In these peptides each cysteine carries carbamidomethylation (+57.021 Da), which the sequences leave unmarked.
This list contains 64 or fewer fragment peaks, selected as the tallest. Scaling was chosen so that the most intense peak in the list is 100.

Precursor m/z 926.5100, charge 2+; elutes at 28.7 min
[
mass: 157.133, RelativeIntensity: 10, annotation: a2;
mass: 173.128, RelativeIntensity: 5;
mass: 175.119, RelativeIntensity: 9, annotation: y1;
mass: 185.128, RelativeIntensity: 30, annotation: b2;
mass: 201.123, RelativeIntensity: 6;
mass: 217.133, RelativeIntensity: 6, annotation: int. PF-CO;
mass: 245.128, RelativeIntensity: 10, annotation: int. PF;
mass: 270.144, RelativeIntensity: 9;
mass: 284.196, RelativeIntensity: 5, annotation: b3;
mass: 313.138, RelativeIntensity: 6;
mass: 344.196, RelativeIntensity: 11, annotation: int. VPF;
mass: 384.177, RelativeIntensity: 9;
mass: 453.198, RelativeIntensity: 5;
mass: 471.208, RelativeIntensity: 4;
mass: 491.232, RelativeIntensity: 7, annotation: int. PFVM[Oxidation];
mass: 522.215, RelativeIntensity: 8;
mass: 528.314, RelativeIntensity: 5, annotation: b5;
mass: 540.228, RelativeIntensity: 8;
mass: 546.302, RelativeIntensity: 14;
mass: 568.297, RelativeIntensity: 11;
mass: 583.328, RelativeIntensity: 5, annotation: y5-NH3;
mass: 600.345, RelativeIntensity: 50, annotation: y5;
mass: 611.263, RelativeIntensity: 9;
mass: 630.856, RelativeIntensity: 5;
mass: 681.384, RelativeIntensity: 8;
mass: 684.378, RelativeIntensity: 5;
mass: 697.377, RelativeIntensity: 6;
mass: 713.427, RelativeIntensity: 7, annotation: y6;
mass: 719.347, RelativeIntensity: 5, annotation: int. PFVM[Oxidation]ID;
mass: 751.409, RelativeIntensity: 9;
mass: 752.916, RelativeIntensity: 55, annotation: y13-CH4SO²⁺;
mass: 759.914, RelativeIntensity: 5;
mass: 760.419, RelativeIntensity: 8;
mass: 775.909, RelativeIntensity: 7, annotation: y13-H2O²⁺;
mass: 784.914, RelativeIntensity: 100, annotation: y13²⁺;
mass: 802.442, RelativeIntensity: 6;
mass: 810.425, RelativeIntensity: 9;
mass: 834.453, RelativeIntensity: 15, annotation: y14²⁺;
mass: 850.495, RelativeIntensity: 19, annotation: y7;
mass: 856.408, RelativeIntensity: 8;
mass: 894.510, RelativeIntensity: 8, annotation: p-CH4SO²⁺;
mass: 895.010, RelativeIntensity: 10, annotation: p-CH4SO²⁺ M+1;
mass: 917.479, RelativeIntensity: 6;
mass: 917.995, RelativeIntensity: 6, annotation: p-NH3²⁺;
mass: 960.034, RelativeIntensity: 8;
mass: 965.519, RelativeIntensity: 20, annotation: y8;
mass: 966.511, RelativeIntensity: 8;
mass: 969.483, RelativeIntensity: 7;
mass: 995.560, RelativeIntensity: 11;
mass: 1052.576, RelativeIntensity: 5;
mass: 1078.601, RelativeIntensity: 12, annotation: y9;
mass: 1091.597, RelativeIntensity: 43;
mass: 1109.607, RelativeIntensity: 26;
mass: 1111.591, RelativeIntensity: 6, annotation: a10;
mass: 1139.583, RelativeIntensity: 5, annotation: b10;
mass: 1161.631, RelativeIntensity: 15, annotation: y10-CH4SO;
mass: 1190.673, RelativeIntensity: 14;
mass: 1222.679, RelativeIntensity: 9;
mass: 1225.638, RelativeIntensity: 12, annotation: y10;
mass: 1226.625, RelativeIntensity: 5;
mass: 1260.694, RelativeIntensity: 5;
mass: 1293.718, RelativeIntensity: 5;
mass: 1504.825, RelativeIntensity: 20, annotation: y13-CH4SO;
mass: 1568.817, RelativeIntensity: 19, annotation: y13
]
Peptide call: ALVPFVM[Oxidation]IDHIPNTIR, high
PTMs: oxidation on M7
Theoretical neutral mass: 1851.0077 Da
Precursor error: -1.2 ppm
Bond coverage: 10 of 15
Residues whose order the peaks leave open: A1-L2, P4-F5, P12-I15

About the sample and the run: The sample originates from Homo sapiens. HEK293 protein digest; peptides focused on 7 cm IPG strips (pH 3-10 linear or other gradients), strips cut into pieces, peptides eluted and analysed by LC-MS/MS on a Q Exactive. The sample: run type: fraction series; strain: HEK293; material: cells; fraction: 16. enzyme=trypsin. Fragmentation: HCD.